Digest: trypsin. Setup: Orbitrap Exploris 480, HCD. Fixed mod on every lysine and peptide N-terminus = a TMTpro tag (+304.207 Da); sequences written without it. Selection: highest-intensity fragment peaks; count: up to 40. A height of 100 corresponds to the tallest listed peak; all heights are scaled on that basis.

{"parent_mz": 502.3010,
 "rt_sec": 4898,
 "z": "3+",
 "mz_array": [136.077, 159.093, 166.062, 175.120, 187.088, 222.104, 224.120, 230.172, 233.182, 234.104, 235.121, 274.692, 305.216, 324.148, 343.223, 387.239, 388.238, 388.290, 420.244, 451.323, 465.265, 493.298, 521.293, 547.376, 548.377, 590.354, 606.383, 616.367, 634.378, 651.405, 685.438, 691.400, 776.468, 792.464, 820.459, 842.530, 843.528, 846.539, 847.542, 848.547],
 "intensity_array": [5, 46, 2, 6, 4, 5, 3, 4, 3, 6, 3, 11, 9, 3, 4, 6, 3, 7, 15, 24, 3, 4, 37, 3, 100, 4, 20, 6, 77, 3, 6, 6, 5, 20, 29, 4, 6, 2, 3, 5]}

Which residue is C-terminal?
Lysine [K].

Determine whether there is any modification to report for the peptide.
No.

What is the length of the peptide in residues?
It contains 7 residues.

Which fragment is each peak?
y(1) 451.323; y(2) 548.377; y(2)^2+ 274.692; y(3) 685.438; y(3)^2+ 343.223; b(1) 420.244; b(2) 521.293; b(3) 634.378; b(4) 820.459; b(3)-H2O 616.367; a(2) 493.298; a(3) 606.383; a(4) 792.464; internal-HP 235.121; internal-WH 324.148; immonium W 159.093; whole tag 305.216

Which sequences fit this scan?
DTLWHPK
Assignment confidence: high, 99%

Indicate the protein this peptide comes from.
Erbin (Erbin, Q80TH2), residues 987 to 993.